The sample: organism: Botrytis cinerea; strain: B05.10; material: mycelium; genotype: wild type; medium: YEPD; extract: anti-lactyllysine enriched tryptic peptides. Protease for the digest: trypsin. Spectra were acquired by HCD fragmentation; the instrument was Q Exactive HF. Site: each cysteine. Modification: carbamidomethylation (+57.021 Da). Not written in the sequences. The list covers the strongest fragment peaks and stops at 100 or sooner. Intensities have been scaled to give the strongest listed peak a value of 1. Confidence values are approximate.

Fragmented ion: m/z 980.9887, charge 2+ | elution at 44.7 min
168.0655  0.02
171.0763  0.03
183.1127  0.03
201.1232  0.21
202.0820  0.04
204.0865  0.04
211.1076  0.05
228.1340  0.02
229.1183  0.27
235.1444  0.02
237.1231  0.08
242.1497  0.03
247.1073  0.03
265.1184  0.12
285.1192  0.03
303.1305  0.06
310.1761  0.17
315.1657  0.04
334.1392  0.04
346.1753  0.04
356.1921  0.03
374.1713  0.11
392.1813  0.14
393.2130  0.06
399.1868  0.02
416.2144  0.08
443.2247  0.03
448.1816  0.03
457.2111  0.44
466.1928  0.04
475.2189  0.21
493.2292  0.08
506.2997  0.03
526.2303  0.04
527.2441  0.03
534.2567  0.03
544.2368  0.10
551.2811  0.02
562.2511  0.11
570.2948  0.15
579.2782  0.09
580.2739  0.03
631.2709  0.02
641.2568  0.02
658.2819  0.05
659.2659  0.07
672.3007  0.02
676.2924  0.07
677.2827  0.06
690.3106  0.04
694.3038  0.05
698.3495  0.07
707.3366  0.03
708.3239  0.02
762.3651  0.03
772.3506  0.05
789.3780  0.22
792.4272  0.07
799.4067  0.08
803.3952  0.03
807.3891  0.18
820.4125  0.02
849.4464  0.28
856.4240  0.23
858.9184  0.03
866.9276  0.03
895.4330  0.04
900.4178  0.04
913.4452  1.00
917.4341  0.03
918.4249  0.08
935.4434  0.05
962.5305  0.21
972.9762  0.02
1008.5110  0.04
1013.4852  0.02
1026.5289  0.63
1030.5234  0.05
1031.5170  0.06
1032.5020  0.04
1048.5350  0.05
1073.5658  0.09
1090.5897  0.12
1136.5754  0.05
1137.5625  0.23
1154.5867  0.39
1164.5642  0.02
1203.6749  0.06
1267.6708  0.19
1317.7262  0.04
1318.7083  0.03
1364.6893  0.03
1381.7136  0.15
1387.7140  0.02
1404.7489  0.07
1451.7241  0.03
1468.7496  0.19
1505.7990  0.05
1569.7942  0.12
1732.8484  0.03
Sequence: EVYTSNLQLGGTQIM[+15.9949]YK, 99%
PTMs: oxidation on M15; Calculated mass: 1959.9612 Da; Error: +0.9 ppm; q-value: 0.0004; Order taken from the database: E1-V2, Y16-K17
What each peak is:
201.1232,a2
202.0820,internal SN
211.1076,b2-H2O
228.1340,internal NL
229.1183,b2
237.1231,internal YT-CO
242.1497,internal LQ
247.1073,internal YT-H2O
265.1184,internal YT
285.1192,internal TSN-H2O
303.1305,internal TSN
310.1761,y2
315.1657,internal SNL
356.1921,internal NLQ
374.1713,b3-H2O
392.1813,b3
393.2130,y3-CH4SO
416.2144,internal TSNL
443.2247,internal SNLQ
457.2111,y3
466.1928,internal YTSN
475.2189,b4-H2O
493.2292,b4
506.2997,y4-CH4SO
562.2511,b5-H2O
570.2948,y4
676.2924,b6-H2O
677.2827,b6-NH3
694.3038,b6
698.3495,y5
789.3780,b7-H2O
792.4272,y7-CH4SO
799.4067,y6
807.3891,b7
849.4464,y8-CH4SO
856.4240,y7
866.9276,y15^2
895.4330,y8-H2O
913.4452,y8
917.4341,b8-H2O
918.4249,b8-NH3
935.4434,b8
962.5305,y9-CH4SO
1008.5110,y9-H2O
1026.5289,y9
1030.5234,b9-H2O
1048.5350,b9
1090.5897,y10-CH4SO
1136.5754,y10-H2O
1137.5625,y10-NH3
1154.5867,y10
1203.6749,y11-CH4SO
1267.6708,y11
1364.6893,y12-NH3
1381.7136,y12
1404.7489,y13-CH4SO
1451.7241,y13-NH3
1468.7496,y13
1505.7990,y14-CH4SO
1569.7942,y14
1732.8484,y15